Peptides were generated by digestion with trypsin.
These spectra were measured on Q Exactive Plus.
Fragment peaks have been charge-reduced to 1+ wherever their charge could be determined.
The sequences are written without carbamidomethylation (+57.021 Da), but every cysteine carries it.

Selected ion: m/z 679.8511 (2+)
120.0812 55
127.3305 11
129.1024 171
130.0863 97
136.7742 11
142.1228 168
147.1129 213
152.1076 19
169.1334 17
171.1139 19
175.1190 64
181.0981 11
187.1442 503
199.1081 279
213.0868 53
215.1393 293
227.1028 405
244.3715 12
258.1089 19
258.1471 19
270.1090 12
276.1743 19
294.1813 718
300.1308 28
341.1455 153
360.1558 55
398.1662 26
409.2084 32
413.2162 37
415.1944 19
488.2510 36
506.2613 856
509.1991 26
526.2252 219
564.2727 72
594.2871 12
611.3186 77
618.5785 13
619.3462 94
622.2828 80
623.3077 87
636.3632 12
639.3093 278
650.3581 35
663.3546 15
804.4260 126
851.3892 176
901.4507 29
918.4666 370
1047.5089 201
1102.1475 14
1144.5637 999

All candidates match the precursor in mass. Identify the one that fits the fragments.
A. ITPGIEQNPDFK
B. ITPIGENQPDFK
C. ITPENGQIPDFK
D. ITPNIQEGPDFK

Best fit: C
Matched ions (b and y): 8 for A, 8 for B, 11 for C and 8 for D.

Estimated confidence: confident
Identified fragments:
120.08  imm. F
129.10  y1-H2O+
130.09  y1-NH3+
147.11  y1+
171.11  internal-TP-CO
181.10  internal-TP-H2O
187.14  a2+
199.11  internal-TP
213.09  internal-PD
215.14  b2+
227.10  internal-PE
294.18  y2+
300.13  internal-NGQ
341.15  internal-PEN
360.16  internal-PDF
398.17  internal-PENG
409.21  y3+
413.22  internal-NGQI
488.25  y4-H2O+
506.26  y4+
526.23  internal-PENGQ
564.27  y10-NH3++
594.29  b6-H2O+
619.35  y5+
623.31  y11++
639.31  internal-PENGQI
804.43  y7+
918.47  y8+
1047.51  y9+
1144.56  y10+